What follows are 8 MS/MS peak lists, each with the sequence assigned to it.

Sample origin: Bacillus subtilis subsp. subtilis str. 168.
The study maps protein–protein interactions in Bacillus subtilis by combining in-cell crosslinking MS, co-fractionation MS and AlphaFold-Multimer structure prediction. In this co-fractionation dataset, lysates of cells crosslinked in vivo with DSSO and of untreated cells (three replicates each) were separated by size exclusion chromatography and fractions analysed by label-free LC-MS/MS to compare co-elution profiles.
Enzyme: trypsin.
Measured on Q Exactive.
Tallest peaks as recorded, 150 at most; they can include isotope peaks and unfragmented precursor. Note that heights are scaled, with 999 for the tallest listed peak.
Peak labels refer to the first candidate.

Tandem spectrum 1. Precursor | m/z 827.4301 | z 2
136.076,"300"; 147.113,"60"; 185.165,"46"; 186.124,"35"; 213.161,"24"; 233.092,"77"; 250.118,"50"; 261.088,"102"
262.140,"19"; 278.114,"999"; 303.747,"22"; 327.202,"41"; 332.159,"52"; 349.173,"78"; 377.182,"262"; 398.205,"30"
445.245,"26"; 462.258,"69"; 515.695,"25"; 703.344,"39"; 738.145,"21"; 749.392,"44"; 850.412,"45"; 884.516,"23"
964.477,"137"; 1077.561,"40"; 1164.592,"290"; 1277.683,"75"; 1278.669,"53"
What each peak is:
b2	278.114
imm(Y)	136.076
y10	1164.592
b3	377.182
y8	964.477
b2-NH3	261.088
y3	349.173
y11	1277.683
y4	462.258
y1	147.113
a2	250.118
internal VL-CO	185.165
y6	749.392
internal NVL	327.202
y9	1077.561
internal VL	213.161
y2	262.140
Suggested sequence: YNVLSINTC[+71.0371]LLSDK
Conf.: 90%
Protein: Uncharacterized metallophosphoesterase-like protein YydB (yydB, Q45600)

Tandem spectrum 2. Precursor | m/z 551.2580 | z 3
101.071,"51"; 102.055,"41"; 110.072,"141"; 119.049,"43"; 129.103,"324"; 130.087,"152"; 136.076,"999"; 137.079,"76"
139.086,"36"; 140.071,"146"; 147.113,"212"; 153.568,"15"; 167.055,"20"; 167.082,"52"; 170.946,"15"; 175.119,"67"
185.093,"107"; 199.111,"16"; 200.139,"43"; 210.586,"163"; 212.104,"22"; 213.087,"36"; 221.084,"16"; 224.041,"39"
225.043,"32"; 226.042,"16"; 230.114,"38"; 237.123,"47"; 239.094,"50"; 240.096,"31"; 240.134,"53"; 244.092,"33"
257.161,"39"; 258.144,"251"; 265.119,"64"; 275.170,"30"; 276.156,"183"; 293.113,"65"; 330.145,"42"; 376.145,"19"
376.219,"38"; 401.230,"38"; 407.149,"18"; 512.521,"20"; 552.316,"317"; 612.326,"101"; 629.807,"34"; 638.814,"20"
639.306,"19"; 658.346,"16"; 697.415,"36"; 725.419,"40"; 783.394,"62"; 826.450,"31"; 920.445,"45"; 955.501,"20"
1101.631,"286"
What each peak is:
imm(Y)	136.076
y1-H2O	129.103
y2-H2O	258.144
y1	147.113
y2	276.156
y1-NH3	130.087
imm(H)	110.072
a2	185.093
imm(Y) iso1	137.079
internal YE	293.113
internal TY	265.119
y6	783.394
imm(Q)	101.071
internal TY-CO	237.123
y7	920.445
imm(E)	102.055
b2	213.087
y10-H2O(2+)	629.807
internal EN	244.092
y10(2+)	638.814
Suggested sequence: (pyro)-QTYENIHTYKDEK
Conf.: 99%
PTMs: cyclisation to pyroglutamate on the N-terminus; Precursor error: -0.2 ppm; Protein: Putative acetyltransferase YjbC (yjbC, O31601)

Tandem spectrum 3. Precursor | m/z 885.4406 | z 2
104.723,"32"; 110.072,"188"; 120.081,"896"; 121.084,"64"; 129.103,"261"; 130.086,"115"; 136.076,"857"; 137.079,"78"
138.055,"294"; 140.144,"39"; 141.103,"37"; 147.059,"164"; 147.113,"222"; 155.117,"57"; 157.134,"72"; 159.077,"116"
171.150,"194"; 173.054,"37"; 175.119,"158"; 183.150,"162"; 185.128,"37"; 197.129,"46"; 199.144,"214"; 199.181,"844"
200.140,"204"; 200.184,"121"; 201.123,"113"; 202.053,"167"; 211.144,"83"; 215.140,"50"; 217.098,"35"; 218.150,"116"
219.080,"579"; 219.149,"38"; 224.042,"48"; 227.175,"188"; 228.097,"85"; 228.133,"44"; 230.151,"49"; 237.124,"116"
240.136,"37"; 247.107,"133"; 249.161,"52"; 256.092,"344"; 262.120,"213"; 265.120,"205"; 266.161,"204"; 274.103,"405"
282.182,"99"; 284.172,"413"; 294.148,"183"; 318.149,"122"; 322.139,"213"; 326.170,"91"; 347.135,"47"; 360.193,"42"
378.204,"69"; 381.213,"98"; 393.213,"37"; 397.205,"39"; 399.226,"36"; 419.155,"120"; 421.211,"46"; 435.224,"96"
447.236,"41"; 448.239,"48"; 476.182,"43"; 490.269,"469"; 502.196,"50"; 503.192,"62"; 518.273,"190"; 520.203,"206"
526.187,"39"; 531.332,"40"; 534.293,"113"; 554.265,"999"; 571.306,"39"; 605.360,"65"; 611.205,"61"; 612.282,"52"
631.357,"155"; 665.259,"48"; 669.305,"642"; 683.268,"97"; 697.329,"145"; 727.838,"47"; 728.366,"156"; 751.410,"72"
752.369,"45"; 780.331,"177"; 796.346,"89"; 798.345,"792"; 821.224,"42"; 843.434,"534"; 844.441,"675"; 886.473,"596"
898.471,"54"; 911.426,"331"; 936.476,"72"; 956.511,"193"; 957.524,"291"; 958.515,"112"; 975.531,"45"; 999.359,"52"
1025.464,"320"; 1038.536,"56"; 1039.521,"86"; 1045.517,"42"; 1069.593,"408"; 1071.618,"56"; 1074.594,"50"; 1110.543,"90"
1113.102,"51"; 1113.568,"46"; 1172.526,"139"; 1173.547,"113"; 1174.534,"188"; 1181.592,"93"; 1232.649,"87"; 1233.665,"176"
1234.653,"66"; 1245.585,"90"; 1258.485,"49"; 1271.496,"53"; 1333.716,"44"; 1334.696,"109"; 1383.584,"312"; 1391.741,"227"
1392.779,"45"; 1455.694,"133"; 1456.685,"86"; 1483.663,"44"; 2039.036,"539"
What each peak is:
imm(Y)	136.076
y7	843.434
y2	284.172
y9	1069.593
b3	274.103
b3-H2O	256.092
y1-H2O	129.103
y1	147.113
internal GTY	322.139
b5-H2O	520.203
y2-H2O	266.161
y8	956.511
y4	518.273
imm(H)	110.072
y6-H2O	728.366
y5	631.357
internal PDIAYH	697.329
b4-H2O	419.155
y1-NH3	130.086
b6-H2O	683.268
internal LPD	326.170
b7-H2O	796.346
imm(Y) iso1	137.079
internal TYL	378.204
y11	1333.716
internal TYL-H2O	360.193
y3	447.236
internal PDIA	397.205
b2	173.054
Suggested sequence: DGTYTYLLPDIAYHK
Conf.: 99%
PTMs: none; Precursor error: -0.3 ppm; Protein: Arginine--tRNA ligase (argS, P46906)

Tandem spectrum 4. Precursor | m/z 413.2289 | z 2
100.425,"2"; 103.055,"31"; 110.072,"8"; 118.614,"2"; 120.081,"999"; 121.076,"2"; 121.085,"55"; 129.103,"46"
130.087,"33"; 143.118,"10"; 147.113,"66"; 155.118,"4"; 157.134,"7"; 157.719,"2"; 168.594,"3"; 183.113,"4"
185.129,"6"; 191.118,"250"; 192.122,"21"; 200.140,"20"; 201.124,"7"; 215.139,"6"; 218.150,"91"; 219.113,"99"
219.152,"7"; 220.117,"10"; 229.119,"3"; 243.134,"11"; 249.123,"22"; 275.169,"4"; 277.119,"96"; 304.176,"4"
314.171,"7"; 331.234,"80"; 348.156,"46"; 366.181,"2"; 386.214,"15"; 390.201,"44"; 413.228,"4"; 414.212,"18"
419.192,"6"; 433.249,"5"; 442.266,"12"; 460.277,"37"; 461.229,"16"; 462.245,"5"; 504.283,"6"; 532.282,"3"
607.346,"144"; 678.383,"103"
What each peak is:
imm(F)	120.081
a2	191.118
y5	607.346
y6	678.383
b2	219.113
internal FE	277.119
y2	218.150
y3	331.234
y1	147.113
imm(F) iso1	121.085
internal AFE	348.156
y1-H2O	129.103
internal FEL	390.201
y4	460.277
y1-NH3	130.087
internal FE-CO	249.123
a2 iso1	192.122
y2-H2O	200.140
y4-H2O	442.266
internal EL	243.134
b2 iso1	220.117
y2-NH3	201.124
internal ELA	314.171
internal LA-CO	157.134
y2 iso1	219.152
internal EL-CO	215.139
internal LA	185.129
prec(2+)	413.228
y5(2+)	304.176
b3	366.181
Suggested sequence: FAFELAK
Conf.: 99%
PTMs: none; Precursor error: +0.0 ppm; Protein: Probable tartrate dehydrogenase/decarboxylase (ycsA, P42958)

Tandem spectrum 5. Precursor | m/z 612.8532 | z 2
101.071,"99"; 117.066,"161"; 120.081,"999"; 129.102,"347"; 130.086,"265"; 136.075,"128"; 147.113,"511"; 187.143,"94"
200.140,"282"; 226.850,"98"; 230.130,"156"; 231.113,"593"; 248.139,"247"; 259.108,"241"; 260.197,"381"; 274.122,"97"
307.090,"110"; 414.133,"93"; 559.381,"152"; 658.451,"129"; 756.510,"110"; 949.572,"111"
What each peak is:
imm(F)	120.081
y1	147.113
y2	260.197
y1-H2O	129.102
y1-NH3	130.086
a2	248.139
b2-NH3	259.108
y5	559.381
y6	658.451
y9	949.572
a1	101.071
Suggested sequence: QFGSFVLSVLK
Conf.: 99%
PTMs: none; Precursor error: +0.4 ppm; Protein: Uncharacterized protein YvbI (yvbI, O32246)

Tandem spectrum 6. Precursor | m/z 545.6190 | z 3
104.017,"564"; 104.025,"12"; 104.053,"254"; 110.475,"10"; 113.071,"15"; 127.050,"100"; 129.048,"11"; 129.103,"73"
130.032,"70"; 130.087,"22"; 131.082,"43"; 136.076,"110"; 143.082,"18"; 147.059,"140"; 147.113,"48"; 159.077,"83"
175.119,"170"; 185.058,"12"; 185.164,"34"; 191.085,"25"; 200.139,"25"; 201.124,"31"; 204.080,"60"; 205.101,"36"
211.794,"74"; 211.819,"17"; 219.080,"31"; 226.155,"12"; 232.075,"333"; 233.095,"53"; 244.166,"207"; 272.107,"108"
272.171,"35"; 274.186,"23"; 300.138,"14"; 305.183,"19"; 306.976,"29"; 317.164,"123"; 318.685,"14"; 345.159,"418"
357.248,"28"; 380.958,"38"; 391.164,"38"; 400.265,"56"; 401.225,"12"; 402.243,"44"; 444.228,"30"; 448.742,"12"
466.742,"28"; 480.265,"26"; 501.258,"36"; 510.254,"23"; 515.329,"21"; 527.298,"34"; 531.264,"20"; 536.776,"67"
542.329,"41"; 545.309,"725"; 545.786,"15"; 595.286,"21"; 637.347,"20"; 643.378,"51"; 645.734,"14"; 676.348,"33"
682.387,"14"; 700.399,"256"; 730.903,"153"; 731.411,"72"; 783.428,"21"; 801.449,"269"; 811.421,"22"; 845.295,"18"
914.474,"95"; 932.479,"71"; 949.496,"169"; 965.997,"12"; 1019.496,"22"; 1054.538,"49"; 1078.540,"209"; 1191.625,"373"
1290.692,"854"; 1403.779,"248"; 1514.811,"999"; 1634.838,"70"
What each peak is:
y11	1290.692
b3	345.159
y10	1191.625
b2	232.075
y12	1403.779
y9	1078.540
y1	175.119
y8	949.496
y13(2+)	730.903
a1	147.059
a3	317.164
y8-NH3	932.479
prec	1634.838
a2	204.080
b4	444.228
y8-NH3(2+)	466.742
y4	480.265
y9-NH3(2+)	531.264
y5(2+)	318.685
Suggested sequence: C[+71.0371]GIVLESPERPAHR
Conf.: 90%
Protein: Uncharacterized oxidoreductase YcsN (ycsN, P42972)

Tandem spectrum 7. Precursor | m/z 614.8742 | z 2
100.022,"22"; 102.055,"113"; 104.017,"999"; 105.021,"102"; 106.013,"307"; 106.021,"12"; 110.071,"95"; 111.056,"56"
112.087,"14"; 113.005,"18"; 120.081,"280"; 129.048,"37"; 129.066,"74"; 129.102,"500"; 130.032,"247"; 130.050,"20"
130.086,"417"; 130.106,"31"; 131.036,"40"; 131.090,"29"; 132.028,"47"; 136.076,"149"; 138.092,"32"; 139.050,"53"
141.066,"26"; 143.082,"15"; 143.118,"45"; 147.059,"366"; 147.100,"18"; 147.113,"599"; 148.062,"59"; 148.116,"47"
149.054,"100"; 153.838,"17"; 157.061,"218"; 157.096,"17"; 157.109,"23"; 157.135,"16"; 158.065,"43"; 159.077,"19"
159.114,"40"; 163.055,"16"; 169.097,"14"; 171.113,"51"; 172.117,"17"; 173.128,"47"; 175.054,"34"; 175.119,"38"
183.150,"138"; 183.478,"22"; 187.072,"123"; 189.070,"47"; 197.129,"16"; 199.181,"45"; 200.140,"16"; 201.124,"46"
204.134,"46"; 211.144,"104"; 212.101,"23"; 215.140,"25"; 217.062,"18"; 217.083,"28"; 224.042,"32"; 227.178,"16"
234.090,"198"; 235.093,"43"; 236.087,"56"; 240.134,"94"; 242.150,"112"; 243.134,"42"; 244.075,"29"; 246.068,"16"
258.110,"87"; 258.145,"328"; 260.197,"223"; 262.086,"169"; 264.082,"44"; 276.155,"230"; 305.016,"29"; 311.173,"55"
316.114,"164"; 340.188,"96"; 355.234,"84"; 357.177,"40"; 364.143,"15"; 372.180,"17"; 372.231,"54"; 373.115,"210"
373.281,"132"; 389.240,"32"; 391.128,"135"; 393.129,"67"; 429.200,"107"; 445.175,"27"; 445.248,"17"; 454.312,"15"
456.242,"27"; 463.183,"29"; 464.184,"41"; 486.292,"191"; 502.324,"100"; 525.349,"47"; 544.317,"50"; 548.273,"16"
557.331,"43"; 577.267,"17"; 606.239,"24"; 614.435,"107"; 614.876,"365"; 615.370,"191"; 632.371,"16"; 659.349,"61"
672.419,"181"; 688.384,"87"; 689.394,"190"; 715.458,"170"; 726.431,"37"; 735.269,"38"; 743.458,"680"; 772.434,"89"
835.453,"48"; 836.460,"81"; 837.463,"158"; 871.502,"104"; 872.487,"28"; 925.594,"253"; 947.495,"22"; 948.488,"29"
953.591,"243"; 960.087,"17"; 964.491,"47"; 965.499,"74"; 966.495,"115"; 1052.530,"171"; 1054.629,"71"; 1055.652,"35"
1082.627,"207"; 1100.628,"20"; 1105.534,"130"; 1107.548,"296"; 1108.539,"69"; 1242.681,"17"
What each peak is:
b7	743.458
y1	147.113
y1-H2O	129.102
y1-NH3	130.086
prec(2+)	614.876
y2-H2O	258.145
imm(F)	120.081
a9	925.594
b9	953.591
y2	276.155
b10	1082.627
y4	486.292
b6	672.419
a7	715.458
imm(E)	102.055
internal PIE	340.188
y10-H2O	1054.629
b7(2+)	372.231
y1 iso1	148.116
b5	525.349
y5	557.331
b7-NH3	726.431
y3	389.240
y1-NH3 iso1	131.090
b4	454.312
imm(R-NH3)	112.087
Suggested sequence: RLLAAFAPIEK
Conf.: 99%
PTMs: none; Precursor error: -0.1 ppm; Protein: ATP-dependent DNA helicase PcrA (pcrA, O34580)

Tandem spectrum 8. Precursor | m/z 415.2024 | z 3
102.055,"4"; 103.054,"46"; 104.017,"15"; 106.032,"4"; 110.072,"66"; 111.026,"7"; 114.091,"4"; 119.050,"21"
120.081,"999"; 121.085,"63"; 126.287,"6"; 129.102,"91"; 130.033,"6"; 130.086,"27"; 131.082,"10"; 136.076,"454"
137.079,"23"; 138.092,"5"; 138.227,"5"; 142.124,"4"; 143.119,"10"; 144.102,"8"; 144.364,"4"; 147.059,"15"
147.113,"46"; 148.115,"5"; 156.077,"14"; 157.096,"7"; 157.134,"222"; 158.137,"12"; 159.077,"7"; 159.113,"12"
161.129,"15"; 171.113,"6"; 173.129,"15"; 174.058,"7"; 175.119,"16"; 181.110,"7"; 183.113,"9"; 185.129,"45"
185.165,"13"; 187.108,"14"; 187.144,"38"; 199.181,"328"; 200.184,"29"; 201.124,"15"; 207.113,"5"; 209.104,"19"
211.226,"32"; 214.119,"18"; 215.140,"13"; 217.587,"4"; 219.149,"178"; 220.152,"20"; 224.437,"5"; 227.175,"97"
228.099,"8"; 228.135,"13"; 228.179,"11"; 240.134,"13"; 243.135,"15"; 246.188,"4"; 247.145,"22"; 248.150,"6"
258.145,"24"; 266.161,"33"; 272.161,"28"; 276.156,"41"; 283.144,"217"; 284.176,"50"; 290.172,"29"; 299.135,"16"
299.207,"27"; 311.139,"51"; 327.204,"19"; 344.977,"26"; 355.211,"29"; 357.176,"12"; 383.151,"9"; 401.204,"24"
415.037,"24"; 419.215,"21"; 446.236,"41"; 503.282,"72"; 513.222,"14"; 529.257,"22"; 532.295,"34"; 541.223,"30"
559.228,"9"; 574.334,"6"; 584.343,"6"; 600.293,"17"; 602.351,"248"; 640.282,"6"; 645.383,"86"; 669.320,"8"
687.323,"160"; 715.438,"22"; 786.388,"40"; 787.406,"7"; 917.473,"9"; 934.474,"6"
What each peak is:
imm(F)	120.081
imm(Y)	136.076
a2	283.144
internal FV-CO	219.149
y6	687.323
y1-H2O	129.102
imm(H)	110.072
imm(F) iso1	121.085
b2	311.139
y2	284.176
y1	147.113
y7	786.388
y2-H2O	266.161
y3	355.211
y1-NH3	130.086
internal VSA	258.145
imm(Y) iso1	137.079
internal FV	247.145
y4	529.257
internal FV-CO iso1	220.152
internal AH	209.104
y5	600.293
internal VS	187.108
internal VSA-H2O	240.134
internal VS-CO	159.113
internal SA-CO	131.082
internal C[+71.0371]AH	383.151
y6-H2O	669.320
internal AH-CO	181.110
internal SA	159.077
internal FV iso1	248.150
y1 iso1	148.115
Suggested sequence: FYFVSAC[+71.0371]AHK
Conf.: 90%
Protein: 4-deoxy-L-threo-5-hexosulose-uronate ketol-isomerase (kduI, P50843)